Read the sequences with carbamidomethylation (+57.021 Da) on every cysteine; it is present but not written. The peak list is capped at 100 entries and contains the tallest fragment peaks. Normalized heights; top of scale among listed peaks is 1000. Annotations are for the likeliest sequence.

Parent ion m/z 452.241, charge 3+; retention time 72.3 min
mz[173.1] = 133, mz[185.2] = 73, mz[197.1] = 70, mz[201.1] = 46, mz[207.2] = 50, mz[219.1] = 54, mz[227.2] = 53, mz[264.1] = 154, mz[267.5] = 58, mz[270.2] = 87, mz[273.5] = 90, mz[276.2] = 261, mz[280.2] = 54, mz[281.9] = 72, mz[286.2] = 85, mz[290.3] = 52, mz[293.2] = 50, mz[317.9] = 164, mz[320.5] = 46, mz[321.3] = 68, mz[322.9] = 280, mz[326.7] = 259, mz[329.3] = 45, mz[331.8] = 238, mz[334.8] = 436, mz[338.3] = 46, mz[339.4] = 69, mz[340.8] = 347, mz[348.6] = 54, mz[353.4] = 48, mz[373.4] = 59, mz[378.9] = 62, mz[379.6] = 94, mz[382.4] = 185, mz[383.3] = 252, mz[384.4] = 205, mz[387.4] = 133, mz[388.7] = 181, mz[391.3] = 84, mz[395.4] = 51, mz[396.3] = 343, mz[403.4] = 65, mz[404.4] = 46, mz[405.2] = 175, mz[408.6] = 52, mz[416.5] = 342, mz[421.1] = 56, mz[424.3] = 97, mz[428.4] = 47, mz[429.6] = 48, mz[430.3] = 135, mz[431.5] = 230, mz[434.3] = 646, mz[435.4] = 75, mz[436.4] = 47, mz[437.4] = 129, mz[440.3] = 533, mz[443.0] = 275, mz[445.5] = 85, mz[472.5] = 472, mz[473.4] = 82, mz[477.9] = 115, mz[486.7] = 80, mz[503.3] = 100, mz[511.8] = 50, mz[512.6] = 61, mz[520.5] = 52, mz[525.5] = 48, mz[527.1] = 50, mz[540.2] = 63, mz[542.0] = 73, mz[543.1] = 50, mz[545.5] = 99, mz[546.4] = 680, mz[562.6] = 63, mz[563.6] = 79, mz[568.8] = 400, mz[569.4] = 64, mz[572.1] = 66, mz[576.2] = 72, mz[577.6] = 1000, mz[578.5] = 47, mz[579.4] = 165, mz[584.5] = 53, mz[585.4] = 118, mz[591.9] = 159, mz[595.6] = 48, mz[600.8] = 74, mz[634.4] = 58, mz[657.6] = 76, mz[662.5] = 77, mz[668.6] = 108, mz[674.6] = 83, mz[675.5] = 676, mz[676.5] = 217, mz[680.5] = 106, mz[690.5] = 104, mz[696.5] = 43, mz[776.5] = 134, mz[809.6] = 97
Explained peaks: y2 270.2; y3 383.3; y4 546.4; y5 675.5; y6 776.5; y6++ 388.7; y7++ 445.5; b2 201.1; b5 579.4; b6 680.5; b6++ 340.8; b7 809.6; b7++ 405.2; b7-H2O++ 396.3; a2 173.1; y5 M+1 676.5
Top candidate: SLHQLTEYIDK[Label:13C(6)15N(2)] (almost certain)
Modifications: a heavy SILAC label on K11
Monoisotopic mass: 1353.7020 Da
Share of listed intensity explained: 26%
Backbone bonds with an ion: 7 of 10
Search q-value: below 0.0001
Source protein: Teichoic acid biosynthesis protein B (tagB, A0A0H3K6K9)
Residues: 353-363
Protein's organism: Staphylococcus aureus
Neutral mass: 1353.701 Da

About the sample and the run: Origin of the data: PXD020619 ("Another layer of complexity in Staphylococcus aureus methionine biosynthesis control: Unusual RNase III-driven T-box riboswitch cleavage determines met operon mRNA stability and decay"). Organism of origin: Staphylococcus aureus subsp. aureus str. Newman. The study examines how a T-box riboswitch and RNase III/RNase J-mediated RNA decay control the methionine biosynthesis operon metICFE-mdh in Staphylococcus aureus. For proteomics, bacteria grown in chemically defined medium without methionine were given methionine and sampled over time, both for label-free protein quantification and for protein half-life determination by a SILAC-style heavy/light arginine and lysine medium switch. The peptides come from proteins digested with trypsin. Fragmentation method: CID. Low-resolution MS/MS; allow 0.5 m/z on fragment masses.